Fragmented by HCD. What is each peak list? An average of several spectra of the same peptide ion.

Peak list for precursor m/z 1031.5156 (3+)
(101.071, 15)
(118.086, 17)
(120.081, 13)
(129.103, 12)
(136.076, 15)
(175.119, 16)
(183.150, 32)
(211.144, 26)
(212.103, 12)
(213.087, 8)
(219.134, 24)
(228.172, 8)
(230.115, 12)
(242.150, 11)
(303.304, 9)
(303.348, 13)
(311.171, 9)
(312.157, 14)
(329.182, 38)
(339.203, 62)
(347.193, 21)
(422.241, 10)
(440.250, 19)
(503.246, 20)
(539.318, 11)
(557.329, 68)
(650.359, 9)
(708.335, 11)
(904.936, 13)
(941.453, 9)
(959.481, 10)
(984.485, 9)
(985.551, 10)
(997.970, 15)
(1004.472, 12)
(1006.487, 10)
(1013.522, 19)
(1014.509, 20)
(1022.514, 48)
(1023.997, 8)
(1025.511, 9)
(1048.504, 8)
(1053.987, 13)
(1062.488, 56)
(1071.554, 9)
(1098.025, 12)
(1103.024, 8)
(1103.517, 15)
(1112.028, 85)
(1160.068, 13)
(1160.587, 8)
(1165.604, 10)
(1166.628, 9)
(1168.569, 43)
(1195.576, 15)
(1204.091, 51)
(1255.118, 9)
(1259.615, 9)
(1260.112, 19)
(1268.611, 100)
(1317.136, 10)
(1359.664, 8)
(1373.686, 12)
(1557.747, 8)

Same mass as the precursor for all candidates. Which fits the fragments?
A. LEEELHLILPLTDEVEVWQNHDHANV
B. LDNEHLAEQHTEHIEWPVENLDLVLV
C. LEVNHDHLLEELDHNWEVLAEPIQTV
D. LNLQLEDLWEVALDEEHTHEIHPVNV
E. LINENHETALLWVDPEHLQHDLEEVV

Choose C, LEVNHDHLLEELDHNWEVLAEPIQTV. b and y ions matched in the spectrum: 1 for A, 1 for B, 16 for C, 2 for D and 6 for E.

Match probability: 99%
Peak identities: y1 = 118.086, y2 = 219.134, y3 = 347.193, y5 = 557.329, b6 = 708.335, b9 = 1071.554, b13 = 1557.747, b15++ = 904.936, b16++ = 997.970, b17++ = 1062.488, b18++ = 1112.028, b19++ = 1168.569, b20++ = 1204.091, b21++ = 1268.611, b22++ = 1317.136, b23++ = 1373.686, y3-H2O = 329.182, y5-H2O = 539.318, b8-NH3 = 941.453, b17-NH3++ = 1053.987, b18-H2O++ = 1103.024, b18-NH3++ = 1103.517, b19-NH3++ = 1160.068, b20-NH3++ = 1195.576, b21-H2O++ = 1259.615, parent-H2O+++ = 1025.511, int(PI-CO) = 183.150, int(PI) = 211.144, int(QT-H2O) = 212.103, int(QT) = 230.115, int(IQ) = 242.150, int(PIQ) = 339.203, int(PIQT) = 440.250, Q immonium = 101.071, b19-NH3++ isotope = 1160.587, b21-H2O++ isotope = 1260.112